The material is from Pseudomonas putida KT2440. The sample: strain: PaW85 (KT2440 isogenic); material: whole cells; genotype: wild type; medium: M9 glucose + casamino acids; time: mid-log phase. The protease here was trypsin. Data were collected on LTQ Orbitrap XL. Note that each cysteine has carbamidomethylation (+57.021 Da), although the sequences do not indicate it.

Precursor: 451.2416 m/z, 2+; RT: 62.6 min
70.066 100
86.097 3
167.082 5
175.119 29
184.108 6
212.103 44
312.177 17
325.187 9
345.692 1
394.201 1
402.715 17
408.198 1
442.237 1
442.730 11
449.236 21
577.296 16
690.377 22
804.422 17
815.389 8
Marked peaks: 70.07 (imm P), 86.10 (imm L/I), 175.12 (y1), 184.11 (a2), 212.10 (b2), 312.18 (y2), 325.19 (b3), 345.69 (y5++), 394.20 (y6-NH3++), 402.72 (y6++), 442.24 (parent-H2O++), 442.73 (parent-NH3++), 449.24 (y3), 577.30 (y4), 690.38 (y5), 804.42 (y6)
Interpretation: PNLQHHR
Confidence: almost certain
Lower-ranked matches: none in contention
Chemical formula: C38H60N16O10 | Share of listed intensity explained: 96% | Protein's organism: Pseudomonas putida | Observed mass: 900.469 Da | Cleavage: one end was not made by the enzyme | Residues the ladder does not order: none